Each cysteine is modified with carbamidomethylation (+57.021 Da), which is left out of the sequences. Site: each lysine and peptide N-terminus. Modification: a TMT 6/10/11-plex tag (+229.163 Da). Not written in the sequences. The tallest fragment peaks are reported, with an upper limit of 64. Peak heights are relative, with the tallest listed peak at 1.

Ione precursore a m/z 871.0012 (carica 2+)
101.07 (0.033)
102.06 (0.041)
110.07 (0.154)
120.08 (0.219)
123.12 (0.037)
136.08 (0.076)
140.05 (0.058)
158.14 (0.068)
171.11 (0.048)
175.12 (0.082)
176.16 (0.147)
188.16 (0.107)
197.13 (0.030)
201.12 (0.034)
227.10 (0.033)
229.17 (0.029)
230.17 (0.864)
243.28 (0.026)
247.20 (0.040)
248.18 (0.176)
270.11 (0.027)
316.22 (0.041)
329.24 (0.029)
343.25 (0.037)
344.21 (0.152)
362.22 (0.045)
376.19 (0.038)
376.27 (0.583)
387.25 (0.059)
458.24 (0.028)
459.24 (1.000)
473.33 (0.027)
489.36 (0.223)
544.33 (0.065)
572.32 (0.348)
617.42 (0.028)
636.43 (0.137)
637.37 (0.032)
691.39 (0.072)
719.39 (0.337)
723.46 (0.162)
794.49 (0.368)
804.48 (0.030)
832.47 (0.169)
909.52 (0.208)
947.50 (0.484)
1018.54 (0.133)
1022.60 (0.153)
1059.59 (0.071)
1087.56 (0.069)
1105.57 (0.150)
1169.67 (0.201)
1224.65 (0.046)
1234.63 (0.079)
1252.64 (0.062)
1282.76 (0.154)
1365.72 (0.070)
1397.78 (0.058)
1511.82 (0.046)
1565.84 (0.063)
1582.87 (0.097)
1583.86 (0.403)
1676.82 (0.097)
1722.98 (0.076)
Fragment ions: y1 +K = 376.27, y2 +L = 489.36, y3 +F = 636.43, y4 +S = 723.46, y5 +A = 794.49, y6 +D = 909.52, y7 +L = 1022.60, y8 +F = 1169.67, y9 +I = 1282.76, y10 +D = 1397.78, b1 +N = 344.21, b2 +D = 459.24, b3 +I = 572.32, b4 +F = 719.39, b5 +L = 832.47, b6 +D = 947.50, b7 +A = 1018.54, b8 +S = 1105.57, b9 +F = 1252.64, b10 +L = 1365.72, b8-H2O = 1087.56, b9-H2O = 1234.63, a1 = 316.22, a3 = 544.33, a4 = 691.39, a5 = 804.48, a9 = 1224.65, DIF internal = 376.19, immonium F = 120.08, whole tag = 230.17
Assignment: NDIFLDASFLK
Conf.: 99%
Modified residues: only the fixed ones
Chemical formula: C76[13C]8H131N15[15N]2O22
Calculated mass: 1739.9864 Da
Precursor mass error: +0.8 ppm
Share of listed intensity explained: 74%
Bonds covered: 10 of 10
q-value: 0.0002
Protein match: T-cell immunomodulatory protein TIP C2 domain-containing protein (NEMVEDRAFT_v1g200317, A7RPV4)
Neutral mass: 1739.988 Da

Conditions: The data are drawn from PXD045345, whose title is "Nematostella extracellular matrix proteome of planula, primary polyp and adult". The analysed material came from Nematostella vectensis. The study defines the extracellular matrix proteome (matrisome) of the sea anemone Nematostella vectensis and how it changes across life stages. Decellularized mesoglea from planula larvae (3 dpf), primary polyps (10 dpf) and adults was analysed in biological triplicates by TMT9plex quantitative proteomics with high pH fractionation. Sample details: material: decellularized mesoglea (extracellular matrix). Proteolysis was carried out with trypsin. Tandem mass spectra were obtained on Q Exactive.